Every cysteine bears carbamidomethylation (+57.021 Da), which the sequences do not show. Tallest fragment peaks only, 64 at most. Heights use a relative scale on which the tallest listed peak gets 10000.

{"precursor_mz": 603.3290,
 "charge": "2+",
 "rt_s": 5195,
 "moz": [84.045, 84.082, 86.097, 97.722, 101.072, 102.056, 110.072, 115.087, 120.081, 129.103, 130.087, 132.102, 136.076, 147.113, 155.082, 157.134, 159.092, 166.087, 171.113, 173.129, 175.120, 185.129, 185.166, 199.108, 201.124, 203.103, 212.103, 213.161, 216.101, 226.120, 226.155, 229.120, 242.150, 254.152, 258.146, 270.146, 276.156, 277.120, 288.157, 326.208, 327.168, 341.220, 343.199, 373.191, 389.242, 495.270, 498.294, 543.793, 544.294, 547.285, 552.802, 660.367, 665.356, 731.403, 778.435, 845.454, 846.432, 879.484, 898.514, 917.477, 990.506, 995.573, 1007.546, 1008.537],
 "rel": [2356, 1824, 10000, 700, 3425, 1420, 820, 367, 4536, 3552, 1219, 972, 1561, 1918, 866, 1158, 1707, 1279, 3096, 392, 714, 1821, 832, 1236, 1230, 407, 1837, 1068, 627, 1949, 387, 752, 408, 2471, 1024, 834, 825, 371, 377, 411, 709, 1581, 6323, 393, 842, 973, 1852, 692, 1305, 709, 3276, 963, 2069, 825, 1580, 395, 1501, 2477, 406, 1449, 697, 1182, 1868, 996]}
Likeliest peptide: TPQTIFELEK
Certainty: high, 99%
Modified residues: none; Chemical formula: C55H88N12O18; Monoisotopic mass: 1204.6340 Da; Matched intensity: 62%; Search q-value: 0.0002; Measured neutral mass: 1204.643 Da
Peak identities: 86.097 = immonium L/I | 343.199 = internal QTI | 120.081 = immonium F | 129.103 = y1-H2O | 101.072 = immonium Q | 552.802 = y9^2 | 171.113 = a2 | 879.484 = y7 | 84.045 = immonium E-H2O | 665.356 = y5 | 226.120 = internal PQ | 147.113 = y1 | 1007.546 = y8 | 84.082 = immonium K-NH3 | 778.435 = y6 | 102.056 = immonium E | 544.294 = y9-NH3^2 | 199.108 = b2 | 130.087 = y1-NH3 | 258.146 = y2-H2O | 495.270 = y8-H2O^2 | 389.242 = y3 | 276.156 = y2 | 327.168 = b3 | 543.793 = y9-H2O^2 | 277.120 = internal FE

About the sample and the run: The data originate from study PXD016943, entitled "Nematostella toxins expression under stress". The sample is from Nematostella vectensis. Sample conditions: material: whole polyps (3 females pooled); strain: North Carolina population; treatment: control (20 °C, normal conditions). Peptides were produced with trypsin as the protease. Instrument and fragmentation method: Q Exactive, HCD.